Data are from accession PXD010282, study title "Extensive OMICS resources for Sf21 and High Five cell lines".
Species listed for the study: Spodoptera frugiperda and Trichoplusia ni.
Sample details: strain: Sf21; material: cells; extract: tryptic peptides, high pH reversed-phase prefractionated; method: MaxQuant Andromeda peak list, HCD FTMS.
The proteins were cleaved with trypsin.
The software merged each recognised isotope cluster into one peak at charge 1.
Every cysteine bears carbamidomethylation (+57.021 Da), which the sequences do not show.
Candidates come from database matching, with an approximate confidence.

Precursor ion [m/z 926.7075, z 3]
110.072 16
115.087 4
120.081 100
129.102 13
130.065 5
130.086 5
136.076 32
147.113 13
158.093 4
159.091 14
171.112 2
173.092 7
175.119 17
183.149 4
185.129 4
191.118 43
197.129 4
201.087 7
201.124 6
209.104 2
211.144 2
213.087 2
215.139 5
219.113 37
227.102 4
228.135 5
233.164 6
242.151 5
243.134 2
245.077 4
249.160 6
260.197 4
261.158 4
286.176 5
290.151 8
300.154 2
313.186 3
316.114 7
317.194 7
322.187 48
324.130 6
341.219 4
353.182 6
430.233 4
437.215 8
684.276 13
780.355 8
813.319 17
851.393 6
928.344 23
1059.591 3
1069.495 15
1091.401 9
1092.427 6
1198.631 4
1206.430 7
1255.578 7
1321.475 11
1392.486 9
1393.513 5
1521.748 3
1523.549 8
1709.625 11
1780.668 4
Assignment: FAAEDVLDHAWMADDYDESCDFR (near certain, 99%)
Molecular formula: C120H164N30O43S2
Theoretical neutral mass: 2777.1010 Da
Precursor error: -0.1 ppm
Explained intensity: 74%
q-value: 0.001
Taxon: Spodoptera frugiperda
Measured neutral mass: 2777.101 Da
Order not shown by the fragments: F1-A2, E4-H9, S19-C20
Ion assignments:
- imm(H), 110.072
- imm(F), 120.081
- imm(Y), 136.076
- y1-NH3, 158.093
- imm(W), 159.091
- internal-AE-CO, 173.092
- y1, 175.119
- a2, 191.118
- internal-AE, 201.087
- internal-HA, 209.104
- b2, 219.113
- internal-ED, 245.077
- b3, 290.151
- internal-AED, 316.114
- y2, 322.187
- internal-DHA, 324.130
- y3, 437.215
- y5, 684.276
- y6, 813.319
- y7, 928.344
- b10, 1069.495
- y8, 1091.401
- y9, 1206.430
- b11, 1255.578
- y10, 1321.475
- y11, 1392.486
- y12, 1523.549
- y13, 1709.625
- y14, 1780.668